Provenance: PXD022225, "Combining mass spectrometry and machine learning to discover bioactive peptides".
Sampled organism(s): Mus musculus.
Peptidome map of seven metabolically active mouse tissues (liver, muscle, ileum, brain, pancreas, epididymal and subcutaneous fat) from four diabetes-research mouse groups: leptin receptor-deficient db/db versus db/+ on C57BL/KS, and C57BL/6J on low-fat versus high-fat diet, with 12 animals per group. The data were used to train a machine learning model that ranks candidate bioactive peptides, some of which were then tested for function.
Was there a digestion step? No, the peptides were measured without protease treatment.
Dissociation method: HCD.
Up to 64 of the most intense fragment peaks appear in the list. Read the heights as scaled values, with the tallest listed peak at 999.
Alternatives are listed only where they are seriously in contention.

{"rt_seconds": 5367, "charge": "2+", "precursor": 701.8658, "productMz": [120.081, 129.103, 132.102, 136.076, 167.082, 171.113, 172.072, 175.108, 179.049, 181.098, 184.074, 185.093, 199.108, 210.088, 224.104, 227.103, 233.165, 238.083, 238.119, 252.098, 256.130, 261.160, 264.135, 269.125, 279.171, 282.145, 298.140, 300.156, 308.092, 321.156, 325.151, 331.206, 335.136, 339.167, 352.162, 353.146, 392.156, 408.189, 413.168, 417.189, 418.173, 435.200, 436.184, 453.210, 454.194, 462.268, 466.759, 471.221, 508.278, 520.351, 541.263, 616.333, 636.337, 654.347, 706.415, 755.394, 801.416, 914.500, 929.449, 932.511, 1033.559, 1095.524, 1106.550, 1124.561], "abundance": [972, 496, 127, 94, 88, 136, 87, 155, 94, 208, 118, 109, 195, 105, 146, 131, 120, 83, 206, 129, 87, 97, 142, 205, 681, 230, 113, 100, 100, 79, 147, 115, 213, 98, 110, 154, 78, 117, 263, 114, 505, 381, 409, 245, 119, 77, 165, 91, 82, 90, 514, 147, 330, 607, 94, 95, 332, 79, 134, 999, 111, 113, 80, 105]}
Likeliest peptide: NGPTTPEADKIFL
Probability: 0.99
Modified residues: none | Formula: C63H99N15O21 | Precursor error: +2.2 ppm | Explained intensity: 62% | Species: Mus musculus
Annotation:
mz,ion
132.102,y1
279.171,y2
520.351,y4
706.415,y6
932.511,y8
466.759,y8²⁺
1033.559,y9
616.333,y11²⁺
172.072,b2
269.125,b3
471.221,b5
1124.561,b11
261.160,y2-H2O
914.500,y8-H2O
508.278,y9-H2O²⁺
636.337,y12-NH3²⁺
252.098,b3-NH3
352.162,b4-H2O
353.146,b4-NH3
453.210,b5-H2O
454.194,b5-NH3
1106.550,b11-H2O
171.113,int PT-CO
181.098,int PT-H2O
199.108,int PT
227.103,int PE
238.119,int GPT-H2O
256.130,int GPT
282.145,int PTT-H2O
298.140,int PEA
300.156,int PTT
413.168,int PEAD
541.263,int PEADK
654.347,int PEADKI
120.081,imm. F